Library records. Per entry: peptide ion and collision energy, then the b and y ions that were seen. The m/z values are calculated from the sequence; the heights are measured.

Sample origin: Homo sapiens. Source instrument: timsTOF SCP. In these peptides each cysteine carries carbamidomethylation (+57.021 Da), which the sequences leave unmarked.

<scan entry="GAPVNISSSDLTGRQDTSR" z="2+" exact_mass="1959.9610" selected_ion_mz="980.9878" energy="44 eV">
<mz_values>552.314 762.385 920.454 928.437 1033.538 1199.590</mz_values>
<intensity_values>469 746 246 492 562 1000</intensity_values>
<ann>"b6" "y6" "y8" "b10" "y9" "b13"</ann>
</scan>

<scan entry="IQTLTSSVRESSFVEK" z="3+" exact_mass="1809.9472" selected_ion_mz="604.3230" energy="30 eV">
<mz_values>242.150 343.198 375.224 540.788 557.329 584.304 627.820 678.344 734.886 768.407 785.410 825.399 849.439 981.500 986.563 1254.632</mz_values>
<intensity_values>525 335 545 384 298 430 471 397 430 306 1000 335 752 240 236 264</intensity_values>
<ann>"b2" "b3" "y3" "y9++" "b5" "y10++" "y11++" "y12++" "y13++" "b14++" "y14++" "y7" "y15++" "y8" "b9" "y11"</ann>
</scan>

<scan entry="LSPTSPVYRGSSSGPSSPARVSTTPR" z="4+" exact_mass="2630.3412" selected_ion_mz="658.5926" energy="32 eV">
<mz_values>298.176 573.301 682.377 787.400 908.447</mz_values>
<intensity_values>720 864 826 1000 68</intensity_values>
<ann>"b3" "b11++" "b7" "y16++" "b19++"</ann>
</scan>

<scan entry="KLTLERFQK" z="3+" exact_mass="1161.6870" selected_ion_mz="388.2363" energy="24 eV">
<mz_values>289.674 343.234 371.235 422.240 461.261 517.803 578.341 585.361 707.383 820.468 921.515</mz_values>
<intensity_values>672 441 621 584 446 1000 210 374 759 302 267</intensity_values>
<ann>"y4++" "b3" "b6++" "y3" "y7++" "y8++" "y4" "b5" "y5" "y6" "y7"</ann>
</scan>

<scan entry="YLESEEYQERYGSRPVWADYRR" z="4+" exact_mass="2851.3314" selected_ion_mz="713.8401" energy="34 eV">
<mz_values>175.119 247.645 277.155 406.197 483.251 493.229 494.283 841.437</mz_values>
<intensity_values>48 898 444 1000 599 562 449 48</intensity_values>
<ann>"y1" "y3++" "b2" "b3" "y7++" "b4" "y3" "y13++"</ann>
</scan>

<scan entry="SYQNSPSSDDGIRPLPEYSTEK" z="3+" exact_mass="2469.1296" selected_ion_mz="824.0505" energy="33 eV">
<mz_values>251.103 379.161 493.204 580.236 809.379 853.394 945.958 989.474 1046.495</mz_values>
<intensity_values>742 525 833 717 600 642 525 1000 325</intensity_values>
<ann>"b2" "b3" "b4" "b5" "b15++" "y7" "y17++" "y18++" "y19++"</ann>
</scan>

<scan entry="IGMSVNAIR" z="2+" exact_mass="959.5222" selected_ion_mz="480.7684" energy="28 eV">
<mz_values>288.203 359.240 389.185 473.283 572.352 659.383 673.334 790.424 847.445</mz_values>
<intensity_values>174 199 202 303 679 1000 225 406 333</intensity_values>
<ann>"y2" "y3" "b4" "y4" "y5" "y6" "b7" "y7" "y8"</ann>
</scan>

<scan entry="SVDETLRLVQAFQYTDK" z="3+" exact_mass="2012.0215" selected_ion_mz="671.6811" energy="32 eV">
<mz_values>262.140 302.135 363.187 401.193 401.209 431.177 457.751 526.251 654.309 684.867 801.378 801.410 856.454 872.415 913.968 914.494 1000.473 1013.563 1212.626 1212.658</mz_values>
<intensity_values>879 1000 518 560 901 468 326 326 560 773 638 532 688 404 809 865 142 943 546 468</intensity_values>
<ann>"y2" "b3" "y3" "y6++" "b7++" "b4" "b8++" "y4" "y5" "y11++" "y6" "b7" "y14++" "y7" "y15++" "b8" "y8" "b9" "y10" "b11"</ann>
</scan>

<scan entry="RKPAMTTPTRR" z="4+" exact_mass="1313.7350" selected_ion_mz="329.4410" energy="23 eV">
<mz_values>265.164 285.203 315.688 343.194 366.212 453.293 467.250 529.320 630.368 731.416</mz_values>
<intensity_values>401 264 208 401 507 271 1000 342 349 391</intensity_values>
<ann>"y4++" "b2" "y5++" "b6++" "y6++" "b4" "y8++" "y4" "y5" "y6"</ann>
</scan>

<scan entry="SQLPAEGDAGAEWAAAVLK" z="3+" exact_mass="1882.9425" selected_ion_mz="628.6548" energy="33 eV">
<mz_values>216.098 329.182 430.302 501.340 572.377 626.314 778.391 798.363 834.933 869.400 926.421 997.458 1015.557</mz_values>
<intensity_values>1000 613 451 605 493 169 1000 338 831 218 655 605 317</intensity_values>
<ann>"b2" "b3" "y4" "y5" "y6" "b6" "y16++" "b8" "y17++" "b9" "b10" "b11" "y10"</ann>
</scan>

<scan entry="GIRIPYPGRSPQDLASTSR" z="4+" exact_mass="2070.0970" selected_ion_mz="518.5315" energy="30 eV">
<mz_values>327.214 350.711 363.199 440.298 450.231 505.798 521.268 634.352 686.352 700.414 719.383 749.379 974.490</mz_values>
<intensity_values>914 311 523 563 749 887 609 576 1000 722 437 411 907</intensity_values>
<ann>"b3" "b6++" "y3" "b4" "y4" "b9++" "y5" "y6" "y13++" "b6" "b13++" "y7" "y9"</ann>
</scan>

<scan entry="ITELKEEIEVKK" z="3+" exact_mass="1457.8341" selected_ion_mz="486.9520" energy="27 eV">
<mz_values>275.208 308.705 344.182 373.226 374.276 501.795 503.319 558.337 616.403 622.858 673.382 714.403 745.445 843.446 874.488 1002.583 1115.667</mz_values>
<intensity_values>186 277 801 388 293 697 293 274 323 485 1000 156 150 195 430 358 244</intensity_values>
<ann>"y2" "y5++" "b3" "y6++" "y3" "y8++" "y4" "y9++" "y5" "y10++" "y11++" "b6" "y6" "b7" "y7" "y8" "y9"</ann>
</scan>